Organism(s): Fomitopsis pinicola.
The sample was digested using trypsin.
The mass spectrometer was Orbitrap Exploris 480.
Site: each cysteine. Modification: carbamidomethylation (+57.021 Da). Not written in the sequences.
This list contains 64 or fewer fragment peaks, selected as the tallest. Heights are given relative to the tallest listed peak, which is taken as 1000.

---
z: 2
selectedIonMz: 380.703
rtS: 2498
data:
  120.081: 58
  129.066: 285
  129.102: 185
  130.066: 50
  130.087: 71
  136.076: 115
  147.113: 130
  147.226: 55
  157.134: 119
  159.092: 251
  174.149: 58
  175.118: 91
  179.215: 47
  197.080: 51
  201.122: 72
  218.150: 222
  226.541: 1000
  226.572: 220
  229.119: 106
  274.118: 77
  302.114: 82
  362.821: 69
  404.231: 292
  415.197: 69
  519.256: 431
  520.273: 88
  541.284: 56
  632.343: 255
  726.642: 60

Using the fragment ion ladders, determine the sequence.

The neutral mass is 759.391 Da for the 2+ precursor at m/z 380.703.

The y series is read from the C-terminus and starts from water plus a proton (19.018):
y1 147.113: +128.095 = K
y2 218.150: +71.037 = A
y3 404.231: +186.081 = W
y4 519.256: +115.025 = D
y5 632.343: +113.087 = L/I
MH+ - last y ion: 128.06 = a gap that fits Q, or A + G (order open)

Reading, N- to C-terminus: <gap 128.06>LDWAK (unresolved stretches are given as masses). I and L are not distinguished.

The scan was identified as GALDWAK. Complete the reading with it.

128.06 Da is GA, whose residues add up to 128.059.
Calculated mass 759.392 Da; observed 759.391 Da.

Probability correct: 0.98
Interpreted peaks: 147.113 y1 | 218.150 y2 | 404.231 y3 | 519.256 y4 | 632.343 y5 | 129.066 b2 | 129.102 y1-H2O | 130.087 y1-NH3 | 201.122 y2-NH3 | 229.119 int(LD) | 274.118 int(DW-CO) | 302.114 int(DW) | 415.197 int(LDW) | 159.092 imm(W)